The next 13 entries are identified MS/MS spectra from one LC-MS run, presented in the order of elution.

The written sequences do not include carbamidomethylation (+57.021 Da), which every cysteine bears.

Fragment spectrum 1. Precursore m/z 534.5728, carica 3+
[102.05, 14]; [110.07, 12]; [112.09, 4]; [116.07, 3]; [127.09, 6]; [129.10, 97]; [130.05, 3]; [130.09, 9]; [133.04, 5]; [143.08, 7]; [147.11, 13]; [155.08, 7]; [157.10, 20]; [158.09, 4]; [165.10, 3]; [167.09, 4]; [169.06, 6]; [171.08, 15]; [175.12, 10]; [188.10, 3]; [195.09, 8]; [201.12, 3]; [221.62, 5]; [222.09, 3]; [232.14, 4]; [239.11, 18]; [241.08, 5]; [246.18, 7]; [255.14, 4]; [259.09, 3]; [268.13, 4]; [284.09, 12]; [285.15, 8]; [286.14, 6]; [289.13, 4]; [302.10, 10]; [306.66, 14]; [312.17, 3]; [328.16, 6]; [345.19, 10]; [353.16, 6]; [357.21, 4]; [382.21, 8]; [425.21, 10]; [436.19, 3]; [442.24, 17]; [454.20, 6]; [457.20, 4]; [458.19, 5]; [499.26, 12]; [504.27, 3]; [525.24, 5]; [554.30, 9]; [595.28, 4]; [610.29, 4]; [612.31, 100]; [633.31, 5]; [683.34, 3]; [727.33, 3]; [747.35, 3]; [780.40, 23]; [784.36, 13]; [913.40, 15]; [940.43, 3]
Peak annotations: 147.11 = y1 +K, 246.18 = y2 +V, 504.27 = y4 +EE, 633.31 = y5 +E, 747.35 = y6 +N, 239.11 = b2 +TH, 353.16 = b3 +N, 454.20 = b4 +T, 525.24 = b5 +A, 129.10 = y1-H2O, 130.09 = y1-NH3, 357.21 = y3-H2O, 436.19 = b4-H2O, 102.05 = imm. E, 110.07 = imm. H
Peptide candidates:
* THNTATDNNEEEVK, probability 90%
Mods: none; Explained intensity: 32%; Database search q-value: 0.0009; Precursor neutral mass: 1600.697 Da

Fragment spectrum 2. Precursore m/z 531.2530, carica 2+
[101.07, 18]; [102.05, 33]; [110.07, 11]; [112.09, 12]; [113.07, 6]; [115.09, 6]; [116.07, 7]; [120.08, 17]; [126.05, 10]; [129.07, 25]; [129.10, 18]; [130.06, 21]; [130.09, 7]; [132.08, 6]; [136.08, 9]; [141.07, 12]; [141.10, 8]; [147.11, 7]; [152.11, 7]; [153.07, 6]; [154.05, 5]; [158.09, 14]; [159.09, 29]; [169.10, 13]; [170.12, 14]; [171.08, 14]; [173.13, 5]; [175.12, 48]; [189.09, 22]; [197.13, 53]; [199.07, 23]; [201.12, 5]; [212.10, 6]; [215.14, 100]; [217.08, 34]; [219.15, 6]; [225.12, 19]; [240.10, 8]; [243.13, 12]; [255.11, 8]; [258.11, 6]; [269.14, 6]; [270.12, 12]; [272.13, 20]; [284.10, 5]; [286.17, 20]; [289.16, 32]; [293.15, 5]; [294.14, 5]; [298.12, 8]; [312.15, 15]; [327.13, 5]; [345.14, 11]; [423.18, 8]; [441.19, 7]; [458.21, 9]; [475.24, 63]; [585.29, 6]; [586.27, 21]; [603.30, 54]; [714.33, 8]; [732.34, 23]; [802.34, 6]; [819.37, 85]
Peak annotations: 175.12 = y1 +R, 289.16 = y2 +N, 475.24 = y3 +W, 603.30 = y4 +Q, 732.34 = y5 +E, 819.37 = y6 +S, 243.13 = b2 +EL, 158.09 = y1-NH3, 272.13 = y2-NH3, 458.21 = y3-NH3, 585.29 = y4-H2O, 586.27 = y4-NH3, 714.33 = y5-H2O, 802.34 = y6-NH3, 225.12 = b2-H2O, 312.15 = b3-H2O, 102.05 = a1, 215.14 = a2, 173.13 = internal LS-CO, 189.09 = internal SE-CO, 199.07 = internal SE-H2O, 201.12 = internal LS, 217.08 = internal SE, 240.10 = internal EQ-H2O, 258.11 = internal EQ, 327.13 = internal SEQ-H2O, 345.14 = internal SEQ, 101.07 = imm. Q, 112.09 = imm. R-NH3, 159.09 = imm. W
Peptide candidates:
* ELSEQWNR, probability 99%
Mods: none; Explained intensity: 66%; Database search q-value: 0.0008; Precursor neutral mass: 1060.491 Da

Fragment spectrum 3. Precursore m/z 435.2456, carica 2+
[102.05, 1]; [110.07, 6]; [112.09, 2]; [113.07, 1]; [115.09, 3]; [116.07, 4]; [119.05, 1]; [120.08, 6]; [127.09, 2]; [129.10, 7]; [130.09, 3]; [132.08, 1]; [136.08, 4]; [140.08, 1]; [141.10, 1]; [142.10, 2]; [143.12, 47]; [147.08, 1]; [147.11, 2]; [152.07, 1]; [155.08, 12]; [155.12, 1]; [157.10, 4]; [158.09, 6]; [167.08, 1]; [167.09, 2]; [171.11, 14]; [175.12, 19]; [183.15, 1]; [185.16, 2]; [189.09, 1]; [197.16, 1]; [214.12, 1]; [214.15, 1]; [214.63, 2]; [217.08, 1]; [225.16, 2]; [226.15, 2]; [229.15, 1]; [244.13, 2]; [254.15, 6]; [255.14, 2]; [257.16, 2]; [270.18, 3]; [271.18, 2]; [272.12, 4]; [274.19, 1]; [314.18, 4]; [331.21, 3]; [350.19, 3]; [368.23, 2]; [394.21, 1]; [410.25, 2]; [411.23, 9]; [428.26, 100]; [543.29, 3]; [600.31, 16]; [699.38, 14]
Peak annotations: 175.12 = y1 +R, 274.19 = y2 +V, 331.21 = y3 +G, 428.26 = y4 +P, 214.63 = y4^2, 543.29 = y5 +D, 600.31 = y6 +G, 699.38 = y7 +V, 350.19 = y7^2, 171.11 = b2 +GL, 270.18 = b3 +V, 158.09 = y1-NH3, 257.16 = y2-NH3, 314.18 = y3-NH3, 410.25 = y4-H2O, 411.23 = y4-NH3, 143.12 = a2, 127.09 = internal PG-CO, 129.10 = internal VG-CO, 155.08 = internal PG, 157.10 = internal VG, 254.15 = internal PGV, 272.12 = internal VGD, 112.09 = imm. R-NH3
Peptide candidates:
* GLVGDPGVR, probability 99%
Mods: none; Explained intensity: 81%; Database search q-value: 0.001; Precursor neutral mass: 868.477 Da

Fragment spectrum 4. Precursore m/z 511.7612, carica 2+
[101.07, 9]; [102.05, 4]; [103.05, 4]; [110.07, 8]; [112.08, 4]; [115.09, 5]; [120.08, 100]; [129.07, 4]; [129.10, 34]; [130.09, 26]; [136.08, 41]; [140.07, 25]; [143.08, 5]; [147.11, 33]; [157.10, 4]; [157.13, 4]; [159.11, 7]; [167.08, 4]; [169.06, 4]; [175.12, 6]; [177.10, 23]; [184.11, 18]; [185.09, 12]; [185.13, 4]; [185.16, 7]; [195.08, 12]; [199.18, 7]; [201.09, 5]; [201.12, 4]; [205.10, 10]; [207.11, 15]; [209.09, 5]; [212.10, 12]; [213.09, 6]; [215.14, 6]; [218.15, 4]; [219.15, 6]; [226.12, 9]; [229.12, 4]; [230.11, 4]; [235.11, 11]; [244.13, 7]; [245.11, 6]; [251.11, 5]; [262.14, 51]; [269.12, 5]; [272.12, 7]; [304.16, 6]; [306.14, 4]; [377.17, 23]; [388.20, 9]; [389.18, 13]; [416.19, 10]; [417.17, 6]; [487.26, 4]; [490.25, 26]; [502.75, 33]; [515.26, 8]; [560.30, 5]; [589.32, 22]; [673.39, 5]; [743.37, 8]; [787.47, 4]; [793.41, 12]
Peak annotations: 147.11 = y1 +K, 262.14 = y2 +D, 377.17 = y3 +D, 490.25 = y4 +L, 589.32 = y5 +V, 793.41 = y7 +GF, 230.11 = b2 +QT, 129.10 = y1-H2O, 130.09 = y1-NH3, 244.13 = y2-H2O, 245.11 = y2-NH3, 212.10 = b2-H2O, 213.09 = b2-NH3, 269.12 = b3-H2O, 416.19 = b4-H2O, 417.17 = b4-NH3, 515.26 = b5-H2O, 743.37 = b7-H2O, 101.07 = a1, 502.75 = parent-H2O^2, 177.10 = internal GF-CO, 201.12 = internal LD-CO, 205.10 = internal GF, 229.12 = internal LD, 304.16 = internal GFV, 306.14 = internal TGF, 120.08 = imm. F
Peptide candidates:
* QTGFVLDDK, probability 99%
Mods: none; Explained intensity: 62%; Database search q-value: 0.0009; Precursor neutral mass: 1021.508 Da

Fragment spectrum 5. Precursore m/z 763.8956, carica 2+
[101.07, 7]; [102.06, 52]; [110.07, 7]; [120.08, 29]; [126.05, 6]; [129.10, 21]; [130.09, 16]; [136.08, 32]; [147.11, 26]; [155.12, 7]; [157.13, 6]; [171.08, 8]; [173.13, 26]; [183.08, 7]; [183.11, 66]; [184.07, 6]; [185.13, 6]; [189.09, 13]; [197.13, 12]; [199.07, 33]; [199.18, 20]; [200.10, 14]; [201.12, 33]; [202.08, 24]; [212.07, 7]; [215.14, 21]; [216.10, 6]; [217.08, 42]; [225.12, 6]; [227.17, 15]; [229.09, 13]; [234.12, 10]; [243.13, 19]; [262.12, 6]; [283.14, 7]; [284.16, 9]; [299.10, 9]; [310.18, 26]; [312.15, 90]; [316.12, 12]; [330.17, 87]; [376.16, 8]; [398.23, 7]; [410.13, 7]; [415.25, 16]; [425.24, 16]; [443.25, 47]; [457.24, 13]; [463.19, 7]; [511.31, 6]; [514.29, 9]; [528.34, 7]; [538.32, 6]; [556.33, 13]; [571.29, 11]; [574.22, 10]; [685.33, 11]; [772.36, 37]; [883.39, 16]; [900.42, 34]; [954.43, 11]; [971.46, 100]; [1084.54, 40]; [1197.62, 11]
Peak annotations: 147.11 = y1 +K, 310.18 = y2 +Y, 457.24 = y3 +F, 571.29 = y4 +N, 685.33 = y5 +N, 772.36 = y6 +S, 900.42 = y7 +Q, 971.46 = y8 +A, 1084.54 = y9 +I, 1197.62 = y10 +L, 201.12 = b2 +LS, 330.17 = b3 +E, 443.25 = b4 +L, 556.33 = b5 +I, 129.10 = y1-H2O, 130.09 = y1-NH3, 883.39 = y7-NH3, 954.43 = y8-NH3, 183.11 = b2-H2O, 312.15 = b3-H2O, 425.24 = b4-H2O, 538.32 = b5-H2O, 173.13 = a2, 415.25 = a4, 528.34 = a5, 157.13 = internal IA-CO, 184.07 = internal SN-H2O, 185.13 = internal IA, 189.09 = internal SE-CO, 199.07 = internal SE-H2O, 199.18 = internal LI-CO, 200.10 = internal AQ, 202.08 = internal SN, 215.14 = internal EL-CO, 216.10 = internal QS, 217.08 = internal SE, 225.12 = internal EL-H2O, 227.17 = internal LI, 229.09 = internal NN, 234.12 = internal NF-CO, 243.13 = internal EL, 262.12 = internal NF, 316.12 = internal SNN, 376.16 = internal NNF, 463.19 = internal SNNF, 101.07 = imm. Q, 102.06 = imm. E, 120.08 = imm. F, 136.08 = imm. Y
Peptide candidates:
* LSELIAQSNNFYK, probability 99%
Mods: none; Explained intensity: 91%; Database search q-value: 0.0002; Precursor neutral mass: 1525.777 Da

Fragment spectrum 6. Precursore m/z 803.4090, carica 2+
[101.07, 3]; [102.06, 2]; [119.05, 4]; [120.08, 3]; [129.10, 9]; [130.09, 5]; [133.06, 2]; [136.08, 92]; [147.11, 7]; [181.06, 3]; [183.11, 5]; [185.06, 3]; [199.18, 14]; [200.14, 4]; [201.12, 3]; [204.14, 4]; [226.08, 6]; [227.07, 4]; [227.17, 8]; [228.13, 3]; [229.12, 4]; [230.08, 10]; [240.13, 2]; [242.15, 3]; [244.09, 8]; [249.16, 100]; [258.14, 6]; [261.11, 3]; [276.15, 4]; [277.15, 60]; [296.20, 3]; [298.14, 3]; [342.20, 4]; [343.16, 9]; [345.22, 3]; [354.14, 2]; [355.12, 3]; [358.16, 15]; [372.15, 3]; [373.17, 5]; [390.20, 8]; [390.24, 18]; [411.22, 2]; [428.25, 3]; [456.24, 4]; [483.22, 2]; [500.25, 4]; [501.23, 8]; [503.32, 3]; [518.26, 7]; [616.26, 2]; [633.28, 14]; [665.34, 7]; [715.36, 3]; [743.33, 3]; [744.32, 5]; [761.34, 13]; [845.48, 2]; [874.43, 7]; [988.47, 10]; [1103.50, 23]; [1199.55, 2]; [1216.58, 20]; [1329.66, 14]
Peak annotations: 147.11 = y1 +K, 276.15 = y2 +E, 390.20 = y3 +N, 518.26 = y4 +Q, 633.28 = y5 +D, 761.34 = y6 +Q, 874.43 = y7 +L, 988.47 = y8 +N, 1103.50 = y9 +D, 1216.58 = y10 +L, 1329.66 = y11 +I, 665.34 = y11^2, 277.15 = b2 +YI, 390.24 = b3 +I, 503.32 = b4 +L, 845.48 = b7 +DNL, 129.10 = y1-H2O, 130.09 = y1-NH3, 258.14 = y2-H2O, 373.17 = y3-NH3, 500.25 = y4-H2O, 501.23 = y4-NH3, 616.26 = y5-NH3, 743.33 = y6-H2O, 744.32 = y6-NH3, 1199.55 = y10-NH3, 715.36 = b6-NH3, 249.16 = a2, 199.18 = internal II-CO, 200.14 = internal NL-CO, 201.12 = internal LD-CO, 227.17 = internal II, 228.13 = internal NL, 229.12 = internal LD, 230.08 = internal DN, 242.15 = internal LQ, 244.09 = internal QD, 342.20 = internal ILD, 343.16 = internal LDN, 372.15 = internal QDQ, 456.24 = internal ILDN, 101.07 = imm. Q, 102.06 = imm. E, 136.08 = imm. Y
Peptide candidates:
* YIILDNLQDQNEK, probability 99%
Mods: none; Explained intensity: 88%; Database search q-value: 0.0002; Precursor neutral mass: 1604.803 Da

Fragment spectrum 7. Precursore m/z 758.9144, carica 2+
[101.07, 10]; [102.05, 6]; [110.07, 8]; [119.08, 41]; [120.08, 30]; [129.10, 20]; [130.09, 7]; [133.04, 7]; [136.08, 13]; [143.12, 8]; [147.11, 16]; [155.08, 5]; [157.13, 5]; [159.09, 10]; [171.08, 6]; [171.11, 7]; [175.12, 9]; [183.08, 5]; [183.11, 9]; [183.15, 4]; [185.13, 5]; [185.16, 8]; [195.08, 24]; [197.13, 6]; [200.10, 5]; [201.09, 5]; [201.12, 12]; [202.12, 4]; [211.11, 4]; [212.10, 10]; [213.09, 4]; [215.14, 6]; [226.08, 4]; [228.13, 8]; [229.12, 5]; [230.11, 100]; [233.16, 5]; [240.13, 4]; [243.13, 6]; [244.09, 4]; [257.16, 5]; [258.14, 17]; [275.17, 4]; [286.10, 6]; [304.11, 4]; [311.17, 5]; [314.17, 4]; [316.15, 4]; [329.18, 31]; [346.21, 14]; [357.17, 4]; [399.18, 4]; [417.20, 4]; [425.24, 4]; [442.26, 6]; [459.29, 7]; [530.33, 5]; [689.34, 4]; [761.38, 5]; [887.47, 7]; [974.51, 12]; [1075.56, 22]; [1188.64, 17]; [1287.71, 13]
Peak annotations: 147.11 = y1 +K, 275.17 = y2 +Q, 346.21 = y3 +A, 459.29 = y4 +I, 530.33 = y5 +A, 887.47 = y8 +DIE, 974.51 = y9 +S, 1075.56 = y10 +T, 1188.64 = y11 +L, 1287.71 = y12 +V, 230.11 = b2 +TQ, 329.18 = b3 +V, 442.26 = b4 +L, 129.10 = y1-H2O, 130.09 = y1-NH3, 257.16 = y2-H2O, 258.14 = y2-NH3, 212.10 = b2-H2O, 213.09 = b2-NH3, 311.17 = b3-H2O, 425.24 = b4-NH3, 202.12 = a2, 157.13 = internal AI-CO, 183.08 = internal EA-H2O, 185.13 = internal AI, 197.13 = internal LT-H2O, 200.10 = internal AQ, 201.09 = internal EA, 201.12 = internal DI-CO, 215.14 = internal LT, 228.13 = internal QV, 229.12 = internal DI, 243.13 = internal IE, 286.10 = internal TSD-H2O, 304.11 = internal TSD, 314.17 = internal IEA, 316.15 = internal SDI, 417.20 = internal LTSD, 101.07 = imm. Q, 102.05 = imm. E
Peptide candidates:
* TQVLTSDIEAIAQK, probability 99%
Mods: none; Explained intensity: 66%; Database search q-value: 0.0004; Precursor neutral mass: 1515.814 Da

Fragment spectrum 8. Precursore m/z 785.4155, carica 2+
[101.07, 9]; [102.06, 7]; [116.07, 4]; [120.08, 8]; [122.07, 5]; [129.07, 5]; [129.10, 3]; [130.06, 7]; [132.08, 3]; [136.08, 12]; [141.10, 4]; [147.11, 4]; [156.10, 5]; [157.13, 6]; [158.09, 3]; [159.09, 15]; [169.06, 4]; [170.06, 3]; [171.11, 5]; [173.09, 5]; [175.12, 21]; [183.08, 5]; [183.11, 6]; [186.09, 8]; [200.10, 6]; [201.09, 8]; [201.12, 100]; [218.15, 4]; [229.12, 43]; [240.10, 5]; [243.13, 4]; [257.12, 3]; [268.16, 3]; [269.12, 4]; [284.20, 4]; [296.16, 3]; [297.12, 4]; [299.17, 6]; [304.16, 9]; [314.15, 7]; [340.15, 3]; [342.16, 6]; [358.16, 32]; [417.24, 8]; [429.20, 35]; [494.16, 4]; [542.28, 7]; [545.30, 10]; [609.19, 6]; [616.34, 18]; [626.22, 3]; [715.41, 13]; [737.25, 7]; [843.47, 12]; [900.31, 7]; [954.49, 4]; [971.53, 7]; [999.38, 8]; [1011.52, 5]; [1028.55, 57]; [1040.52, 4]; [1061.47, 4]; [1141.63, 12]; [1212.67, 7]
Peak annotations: 175.12 = y1 +R, 304.16 = y2 +E, 417.24 = y3 +I, 545.30 = y4 +Q, 616.34 = y5 +A, 715.41 = y6 +V, 843.47 = y7 +Q, 971.53 = y8 +Q, 1028.55 = y9 +G, 1141.63 = y10 +I, 1212.67 = y11 +A, 229.12 = b2 +DI, 358.16 = b3 +E, 429.20 = b4 +A, 542.28 = b5 +I, 954.49 = b9, 158.09 = y1-NH3, 1011.52 = y9-NH3, 340.15 = b3-H2O, 201.12 = a2, 171.11 = internal IG, 173.09 = internal EA-CO, 183.08 = internal EA-H2O, 186.09 = internal GQ, 200.10 = internal AQ, 201.09 = internal EA, 243.13 = internal IE, 257.12 = internal QQ, 299.17 = internal IGQ, 314.15 = internal GQQ, 101.07 = imm. Q, 102.06 = imm. E
Peptide candidates:
* DIEAIGQQVAQIER, probability 99%
Mods: none; Explained intensity: 74%; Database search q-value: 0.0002; Precursor neutral mass: 1568.816 Da

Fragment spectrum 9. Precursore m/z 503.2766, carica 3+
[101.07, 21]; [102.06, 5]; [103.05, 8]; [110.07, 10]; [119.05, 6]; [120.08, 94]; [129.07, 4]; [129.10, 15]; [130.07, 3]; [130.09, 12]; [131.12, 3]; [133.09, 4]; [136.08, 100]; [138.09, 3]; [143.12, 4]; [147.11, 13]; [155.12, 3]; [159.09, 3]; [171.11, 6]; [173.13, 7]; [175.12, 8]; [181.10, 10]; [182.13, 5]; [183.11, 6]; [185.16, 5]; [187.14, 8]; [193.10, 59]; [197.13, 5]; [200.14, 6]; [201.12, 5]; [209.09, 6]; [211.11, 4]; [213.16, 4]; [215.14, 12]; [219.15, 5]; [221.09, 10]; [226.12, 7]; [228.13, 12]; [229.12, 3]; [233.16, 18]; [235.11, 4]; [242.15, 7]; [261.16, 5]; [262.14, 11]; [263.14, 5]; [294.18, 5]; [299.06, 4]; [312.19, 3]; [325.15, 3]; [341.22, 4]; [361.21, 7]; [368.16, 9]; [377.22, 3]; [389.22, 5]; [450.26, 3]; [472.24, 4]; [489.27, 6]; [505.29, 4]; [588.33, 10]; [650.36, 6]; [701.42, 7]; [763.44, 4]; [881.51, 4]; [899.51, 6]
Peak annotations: 147.11 = y1 +K, 262.14 = y2 +D, 361.21 = y3 +V, 489.27 = y4 +Q, 588.33 = y5 +V, 701.42 = y6 +L, 899.51 = y8 +PT, 450.26 = y8^2, 221.09 = b2 +GY, 368.16 = b3 +F, 129.10 = y1-H2O, 130.09 = y1-NH3, 472.24 = y4-NH3, 881.51 = y8-H2O, 505.29 = y9-H2O^2, 193.10 = a2, 185.16 = internal LV-CO, 187.14 = internal TL-CO, 197.13 = internal TL-H2O, 200.14 = internal VQ-CO, 213.16 = internal LV, 215.14 = internal TL, 226.12 = internal QP, 228.13 = internal VQ, 233.16 = internal FI-CO, 242.15 = internal IQ, 261.16 = internal FI, 294.18 = internal PTL-H2O, 312.19 = internal PTL, 341.22 = internal LVQ, 389.22 = internal FIQ, 101.07 = imm. Q, 120.08 = imm. F, 136.08 = imm. Y
Peptide candidates:
* GYFIQPTLVQVDK, probability 99%
Mods: none; Explained intensity: 77%; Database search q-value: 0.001; Precursor neutral mass: 1506.808 Da

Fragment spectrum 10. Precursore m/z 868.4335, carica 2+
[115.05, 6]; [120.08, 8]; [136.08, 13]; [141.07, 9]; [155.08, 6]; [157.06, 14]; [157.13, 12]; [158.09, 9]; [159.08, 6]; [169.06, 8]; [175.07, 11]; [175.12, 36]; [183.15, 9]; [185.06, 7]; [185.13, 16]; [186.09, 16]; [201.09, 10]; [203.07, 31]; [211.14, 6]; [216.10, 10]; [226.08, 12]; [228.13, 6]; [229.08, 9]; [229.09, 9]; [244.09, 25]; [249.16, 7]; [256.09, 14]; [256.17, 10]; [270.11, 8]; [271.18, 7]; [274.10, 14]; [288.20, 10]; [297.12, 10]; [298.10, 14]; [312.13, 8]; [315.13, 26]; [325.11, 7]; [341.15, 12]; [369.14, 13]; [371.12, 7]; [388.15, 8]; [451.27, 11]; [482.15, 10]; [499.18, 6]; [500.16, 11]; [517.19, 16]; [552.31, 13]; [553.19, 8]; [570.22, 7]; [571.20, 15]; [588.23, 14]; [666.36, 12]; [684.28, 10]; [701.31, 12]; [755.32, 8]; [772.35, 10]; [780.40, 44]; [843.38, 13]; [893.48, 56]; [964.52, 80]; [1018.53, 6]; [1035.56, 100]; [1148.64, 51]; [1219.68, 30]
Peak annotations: 175.12 = y1 +R, 288.20 = y2 +I, 451.27 = y3 +Y, 552.31 = y4 +T, 666.36 = y5 +N, 780.40 = y6 +N, 893.48 = y7 +L, 964.52 = y8 +A, 1035.56 = y9 +A, 1148.64 = y10 +L, 1219.68 = y11 +A, 203.07 = b2 +SD, 274.10 = b3 +A, 388.15 = b4 +N, 517.19 = b5 +E, 588.23 = b6 +A, 701.31 = b7 +L, 772.35 = b8 +A, 843.38 = b9 +A, 158.09 = y1-NH3, 271.18 = y2-NH3, 1018.53 = y9-NH3, 185.06 = b2-H2O, 256.09 = b3-H2O, 371.12 = b4-NH3, 499.18 = b5-H2O, 500.16 = b5-NH3, 570.22 = b6-H2O, 571.20 = b6-NH3, 684.28 = b7-NH3, 755.32 = b8-NH3, 175.07 = a2, 157.13 = internal AL-CO, 185.13 = internal AL, 186.09 = internal AN, 201.09 = internal EA, 216.10 = internal NT, 226.08 = internal NE-H2O, 228.13 = internal LN, 229.09 = internal NN, 244.09 = internal NE, 256.17 = internal ALA, 297.12 = internal ANE-H2O, 315.13 = internal ANE, 136.08 = imm. Y
Peptide candidates:
* SDANEALAALNNTYIR, probability 99%
Mods: none; Explained intensity: 83%; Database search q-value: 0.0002; Precursor neutral mass: 1734.852 Da

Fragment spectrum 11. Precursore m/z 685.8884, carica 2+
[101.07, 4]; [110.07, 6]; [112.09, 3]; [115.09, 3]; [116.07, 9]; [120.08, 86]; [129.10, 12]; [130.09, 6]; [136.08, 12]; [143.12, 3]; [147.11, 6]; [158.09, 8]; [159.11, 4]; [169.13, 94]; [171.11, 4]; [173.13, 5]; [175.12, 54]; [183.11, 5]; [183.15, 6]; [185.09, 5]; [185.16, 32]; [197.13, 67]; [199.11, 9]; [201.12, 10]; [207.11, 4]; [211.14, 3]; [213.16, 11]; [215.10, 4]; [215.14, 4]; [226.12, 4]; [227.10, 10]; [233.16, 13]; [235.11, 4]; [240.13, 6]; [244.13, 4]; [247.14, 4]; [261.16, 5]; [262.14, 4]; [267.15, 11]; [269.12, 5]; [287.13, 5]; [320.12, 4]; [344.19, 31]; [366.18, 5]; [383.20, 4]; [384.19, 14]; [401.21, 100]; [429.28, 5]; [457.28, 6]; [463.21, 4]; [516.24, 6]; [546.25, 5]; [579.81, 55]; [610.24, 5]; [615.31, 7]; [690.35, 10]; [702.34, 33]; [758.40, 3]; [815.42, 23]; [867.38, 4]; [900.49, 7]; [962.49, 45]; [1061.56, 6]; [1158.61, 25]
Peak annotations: 175.12 = y1 +R, 401.21 = y3 +PE, 516.24 = y4 +D, 615.31 = y5 +V, 702.34 = y6 +S, 815.42 = y7 +I, 962.49 = y8 +F, 1061.56 = y9 +V, 1158.61 = y10 +P, 579.81 = y10^2, 213.16 = b2 +VI, 158.09 = y1-NH3, 287.13 = y2-NH3, 383.20 = y3-H2O, 384.19 = y3-NH3, 185.16 = a2, 169.13 = internal PV-CO, 173.13 = internal IS-CO, 183.11 = internal IS-H2O, 183.15 = internal IP-CO, 197.13 = internal PV, 199.11 = internal PE-CO, 201.12 = internal IS, 211.14 = internal IP, 215.10 = internal VD, 227.10 = internal PE, 233.16 = internal FI-CO, 247.14 = internal VF, 261.16 = internal FI, 344.19 = internal PVF, 457.28 = internal IPVF, 112.09 = imm. R-NH3, 120.08 = imm. F
Peptide candidates:
* VIPVFISVDPER, probability 99%
Mods: none; Explained intensity: 82%; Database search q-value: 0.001; Precursor neutral mass: 1369.762 Da

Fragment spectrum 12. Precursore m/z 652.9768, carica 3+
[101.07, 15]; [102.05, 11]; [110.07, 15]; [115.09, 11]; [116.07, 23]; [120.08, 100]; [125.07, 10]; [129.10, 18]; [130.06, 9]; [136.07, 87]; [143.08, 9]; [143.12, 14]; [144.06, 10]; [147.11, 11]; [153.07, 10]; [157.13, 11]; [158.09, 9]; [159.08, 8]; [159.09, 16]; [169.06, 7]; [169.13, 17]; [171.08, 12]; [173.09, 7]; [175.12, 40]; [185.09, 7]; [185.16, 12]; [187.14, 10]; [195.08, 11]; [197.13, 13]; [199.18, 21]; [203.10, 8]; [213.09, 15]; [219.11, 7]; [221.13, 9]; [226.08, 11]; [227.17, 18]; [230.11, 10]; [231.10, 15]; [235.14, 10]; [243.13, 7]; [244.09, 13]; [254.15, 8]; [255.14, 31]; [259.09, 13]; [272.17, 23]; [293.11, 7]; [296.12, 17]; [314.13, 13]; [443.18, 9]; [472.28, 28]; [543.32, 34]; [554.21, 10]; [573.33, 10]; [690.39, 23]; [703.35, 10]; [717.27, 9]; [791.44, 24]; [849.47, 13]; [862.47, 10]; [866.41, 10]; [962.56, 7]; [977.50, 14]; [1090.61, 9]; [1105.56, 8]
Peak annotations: 175.12 = y1 +R, 272.17 = y2 +P, 472.28 = y4 +SL, 543.32 = y5 +A, 690.39 = y6 +F, 791.44 = y7 +T, 862.47 = y8 +A, 977.50 = y9 +D, 1105.56 = y10 +Q, 144.06 = b1 +[Acetyl]-T, 231.10 = b2 +S, 158.09 = y1-NH3, 255.14 = y2-NH3, 213.09 = b2-H2O, 314.13 = b3-H2O, 443.18 = b4-H2O, 116.07 = a1, 203.10 = a2, 159.08 = internal AS, 173.09 = internal AT, 219.11 = internal FA, 244.09 = internal QD, 259.09 = internal EE, 293.11 = internal EY, 101.07 = imm. Q, 102.05 = imm. E, 120.08 = imm. F, 136.07 = imm. Y
Peptide candidates:
* [Acetyl]-TSTEEYVQDATFASLPR, probability 99%
Mods: acetylation on the N-terminus; Explained intensity: 59%; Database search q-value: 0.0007; Precursor neutral mass: 1955.909 Da

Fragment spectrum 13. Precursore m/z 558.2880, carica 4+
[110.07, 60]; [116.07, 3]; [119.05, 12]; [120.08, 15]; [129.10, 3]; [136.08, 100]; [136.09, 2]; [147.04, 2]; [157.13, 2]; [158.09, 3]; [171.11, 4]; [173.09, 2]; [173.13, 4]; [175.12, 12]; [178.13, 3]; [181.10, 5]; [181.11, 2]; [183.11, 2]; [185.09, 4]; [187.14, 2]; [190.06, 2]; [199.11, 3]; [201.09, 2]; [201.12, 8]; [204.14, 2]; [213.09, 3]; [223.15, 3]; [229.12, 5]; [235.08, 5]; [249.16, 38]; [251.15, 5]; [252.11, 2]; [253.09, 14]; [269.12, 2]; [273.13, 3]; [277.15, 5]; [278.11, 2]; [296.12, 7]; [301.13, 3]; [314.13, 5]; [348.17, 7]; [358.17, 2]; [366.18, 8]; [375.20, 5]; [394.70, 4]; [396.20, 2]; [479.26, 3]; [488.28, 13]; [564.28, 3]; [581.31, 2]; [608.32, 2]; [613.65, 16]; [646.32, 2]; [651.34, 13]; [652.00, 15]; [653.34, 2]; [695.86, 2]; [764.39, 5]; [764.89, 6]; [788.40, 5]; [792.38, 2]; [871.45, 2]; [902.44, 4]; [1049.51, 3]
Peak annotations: 175.12 = y1 +R, 375.20 = y3 +AE, 488.28 = y4 +L, 651.34 = y5 +Y, 788.40 = y6 +H, 394.70 = y6^2, 902.44 = y7 +N, 1049.51 = y8 +F, 695.86 = y11^2 +DLL, 764.39 = y12^2 +H, 871.45 = y14^2 +TL, 581.31 = y14^3, 613.65 = y15^3 +P, 652.00 = y16^3 +D, 277.15 = b2 +YI, 158.09 = y1-NH3, 358.17 = y3-NH3, 249.16 = a2, 171.11 = internal PT-CO, 173.09 = internal AE-CO, 181.10 = internal PT-H2O, 185.09 = internal DP-CO, 199.11 = internal PT, 201.09 = internal AE, 201.12 = internal ID-CO, 213.09 = internal DP, 223.15 = internal LH-CO, 229.12 = internal ID, 251.15 = internal LH, 252.11 = internal NH, 253.09 = internal HD, 273.13 = internal HY-CO, 296.12 = internal DPT-H2O, 301.13 = internal HY, 314.13 = internal DPT, 366.18 = internal LHD, 479.26 = internal LHDL, 564.28 = internal PTLHD, 110.07 = imm. H, 120.08 = imm. F, 136.08 = imm. Y, 764.89 = y12^2 13C
Peptide candidates:
* YIDPTLHDLLFNHYLAER, probability 99%
Mods: none; Explained intensity: 87%; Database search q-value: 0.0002; Precursor neutral mass: 2229.123 Da

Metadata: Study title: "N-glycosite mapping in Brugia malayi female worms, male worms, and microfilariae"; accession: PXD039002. The sample originates from Brugia malayi. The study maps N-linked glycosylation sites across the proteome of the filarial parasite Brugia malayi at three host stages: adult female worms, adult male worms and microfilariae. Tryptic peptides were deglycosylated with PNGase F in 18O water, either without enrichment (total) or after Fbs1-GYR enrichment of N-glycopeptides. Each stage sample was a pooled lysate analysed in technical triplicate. Recorded for this sample: material: microfilariae; time: microfilariae; treatment: PNGase F deglycosylation in 18O water; extract: total tryptic peptides (no enrichment). For digestion, trypsin was used. Tandem mass spectra were obtained on Q Exactive by means of HCD fragmentation.